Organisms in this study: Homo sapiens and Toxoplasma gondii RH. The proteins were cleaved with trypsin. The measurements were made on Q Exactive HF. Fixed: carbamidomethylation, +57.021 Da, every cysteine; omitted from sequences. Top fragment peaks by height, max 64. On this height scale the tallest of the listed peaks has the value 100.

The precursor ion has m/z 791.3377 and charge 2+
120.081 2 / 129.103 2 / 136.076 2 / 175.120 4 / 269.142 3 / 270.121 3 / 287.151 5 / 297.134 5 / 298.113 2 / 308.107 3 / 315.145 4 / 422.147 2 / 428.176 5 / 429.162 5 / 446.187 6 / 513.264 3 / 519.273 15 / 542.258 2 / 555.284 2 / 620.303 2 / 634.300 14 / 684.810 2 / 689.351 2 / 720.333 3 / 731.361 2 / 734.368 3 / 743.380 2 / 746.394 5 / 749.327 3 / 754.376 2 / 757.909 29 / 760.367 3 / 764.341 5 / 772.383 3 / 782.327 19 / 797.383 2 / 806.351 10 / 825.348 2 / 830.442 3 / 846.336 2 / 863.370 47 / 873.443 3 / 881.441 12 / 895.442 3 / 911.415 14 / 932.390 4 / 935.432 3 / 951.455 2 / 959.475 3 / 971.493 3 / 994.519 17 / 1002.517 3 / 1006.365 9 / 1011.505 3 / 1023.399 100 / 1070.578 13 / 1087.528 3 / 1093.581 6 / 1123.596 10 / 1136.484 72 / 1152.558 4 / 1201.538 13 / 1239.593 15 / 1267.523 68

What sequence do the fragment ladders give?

In neutral form, the 2+ precursor at m/z 791.3377 has a mass of 1580.661 Da.

Beginning at water plus a proton (19.018), read the y ions from the C-terminus:
y1 175.120: +156.102 = R
y? 519.273: +344.153 = a stretch of undetermined residues
y? 634.300: +115.027 = D
y? 749.327: +115.027 = D
y? 806.351: +57.024 = G
y? 863.370: +57.019 = G
y? 1023.399: +160.029 = C(+57.02)
y? 1136.484: +113.085 = L/I
y? 1267.523: +131.039 = M
Mass difference, last y ion to MH+: 314.15 = a gap that could be Q + W

b-ion ladder, read starting at the N-terminus, from a single proton (1.007):
b2 315.145: +314.138 = a gap that could be Q + W
b3 446.187: +131.042 = M

That gives <314.138>MLCGGDD<344.153>R; these steps do not settle the rest. Leu and Ile weigh the same, so both are written L.

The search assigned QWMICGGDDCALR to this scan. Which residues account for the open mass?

The gap of 314.138 is QW, calculated 314.138.
The gap of 344.153 is C[+57.0215]AL, calculated 344.152.
Its calculated mass is 1580.653 Da, and the precursor gives 1580.661.

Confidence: 99%
Matched peaks:
175.120	y1
287.151	a2
297.134	b2-H2O
315.145	b2
428.176	b3-H2O
429.162	b3-NH3
446.187	b3
519.273	y4
634.300	y5
749.327	y6
782.327	precursor-H2O^2
806.351	y7
846.336	y8-NH3
863.370	y8
1006.365	y9-NH3
1023.399	y9
1136.484	y10
1267.523	y11